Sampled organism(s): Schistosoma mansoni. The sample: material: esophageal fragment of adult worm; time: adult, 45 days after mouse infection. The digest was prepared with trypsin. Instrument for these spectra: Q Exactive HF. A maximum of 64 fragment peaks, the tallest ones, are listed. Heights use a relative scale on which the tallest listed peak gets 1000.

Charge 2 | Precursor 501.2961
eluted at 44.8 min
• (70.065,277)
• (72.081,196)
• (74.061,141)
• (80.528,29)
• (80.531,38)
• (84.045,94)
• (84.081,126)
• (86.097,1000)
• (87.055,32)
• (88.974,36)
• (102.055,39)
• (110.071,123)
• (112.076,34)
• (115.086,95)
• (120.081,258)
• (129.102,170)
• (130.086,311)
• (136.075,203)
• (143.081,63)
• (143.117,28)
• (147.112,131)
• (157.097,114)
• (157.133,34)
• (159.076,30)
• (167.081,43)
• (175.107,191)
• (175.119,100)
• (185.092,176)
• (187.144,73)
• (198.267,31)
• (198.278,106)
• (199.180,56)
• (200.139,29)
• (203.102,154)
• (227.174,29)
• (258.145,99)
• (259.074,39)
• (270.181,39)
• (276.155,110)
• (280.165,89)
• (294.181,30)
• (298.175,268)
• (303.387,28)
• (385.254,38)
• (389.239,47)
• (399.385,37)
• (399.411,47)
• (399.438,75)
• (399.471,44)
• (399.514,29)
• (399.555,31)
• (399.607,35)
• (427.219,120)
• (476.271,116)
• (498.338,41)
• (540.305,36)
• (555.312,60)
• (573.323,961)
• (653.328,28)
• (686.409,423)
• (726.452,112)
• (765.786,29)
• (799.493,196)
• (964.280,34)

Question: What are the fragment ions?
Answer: 70.065 (imm P); 74.061 (a1); 84.045 (imm E-H2O); 84.081 (imm K-NH3); 86.097 (imm L/I); 102.055 (imm E); 129.102 (y1-H2O); 130.086 (y1-NH3); 147.112 (y1); 175.107 (a2); 185.092 (b2-H2O); 199.180 (internal IL-CO); 203.102 (b2); 227.174 (internal IL); 258.145 (y2-H2O); 276.155 (y2); 298.175 (b3-H2O); 389.239 (y3); 427.219 (internal PSIE); 476.271 (y4); 555.312 (y5-H2O); 573.323 (y5); 686.409 (y6); 799.493 (y7)

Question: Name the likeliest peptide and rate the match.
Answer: TTILPSIEK
Reliability: 99%

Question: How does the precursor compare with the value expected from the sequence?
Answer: The m/z calculates to 501.2975, so the error is -2.8 ppm.